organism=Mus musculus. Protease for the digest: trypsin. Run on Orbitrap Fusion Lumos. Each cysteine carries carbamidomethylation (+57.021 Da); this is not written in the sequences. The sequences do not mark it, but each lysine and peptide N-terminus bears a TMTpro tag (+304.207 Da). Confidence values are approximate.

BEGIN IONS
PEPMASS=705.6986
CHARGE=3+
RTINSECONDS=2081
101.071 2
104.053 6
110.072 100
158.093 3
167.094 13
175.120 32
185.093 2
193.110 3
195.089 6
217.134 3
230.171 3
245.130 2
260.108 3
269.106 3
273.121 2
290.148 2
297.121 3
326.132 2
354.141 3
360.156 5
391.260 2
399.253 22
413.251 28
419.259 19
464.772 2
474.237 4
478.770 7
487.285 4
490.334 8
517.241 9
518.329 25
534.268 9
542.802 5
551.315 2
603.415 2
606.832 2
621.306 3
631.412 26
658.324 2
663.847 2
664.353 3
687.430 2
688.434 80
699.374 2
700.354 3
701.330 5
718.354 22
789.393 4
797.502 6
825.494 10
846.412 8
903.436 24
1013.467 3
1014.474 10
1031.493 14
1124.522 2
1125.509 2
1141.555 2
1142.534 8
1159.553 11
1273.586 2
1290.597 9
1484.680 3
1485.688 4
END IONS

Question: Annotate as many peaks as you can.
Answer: 175.120: y1+; 290.148: y2+; 534.268: y4+; 621.306: y5+; 718.354: y6+; 789.393: y7+; 846.412: y8+; 903.436: y9+; 1031.493: y10+; 1159.553: y11+; 1290.597: y12+; 1484.680: y14+; 419.259: b1+; 518.329: b2+; 631.412: b3+; 688.434: b4+; 825.494: b5+; 413.251: b5++; 478.770: b6++; 542.802: b7++; 606.832: b8++; 663.847: b10++; 699.374: b11++; 158.093: y1-NH3+; 273.121: y2-NH3+; 517.241: y4-NH3+; 701.330: y6-NH3+; 1014.474: y10-NH3+; 1142.534: y11-NH3+; 391.260: a1+; 490.334: a2+; 603.415: a3+; 797.502: a5+; 167.094: internal GH-CO; 185.093: internal PS; 195.089: internal GH; 217.134: internal PF-CO; 245.130: internal PF; 260.108: internal MQ; 269.106: internal HM; 326.132: internal GHM; 360.156: internal PFD; 101.071: immonium Q; 104.053: immonium M; 110.072: immonium H; 664.353: b10++ iso1; 1485.688: y14+ iso1

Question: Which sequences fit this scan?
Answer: NVLGHMQQGGAPSPFDR (prob. 99%)

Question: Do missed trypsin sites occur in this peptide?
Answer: Missed cleavages: none.

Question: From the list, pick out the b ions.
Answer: b1, b2, b3, b4, b5, b6, b7, b8, b10 and b11.

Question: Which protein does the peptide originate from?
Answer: ATP-dependent 6-phosphofructokinase, platelet type (Pfkp, Q9WUA3), residues 666 to 682.

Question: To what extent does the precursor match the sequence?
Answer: By calculation the m/z is 705.6957, which means an error of +4.1 ppm.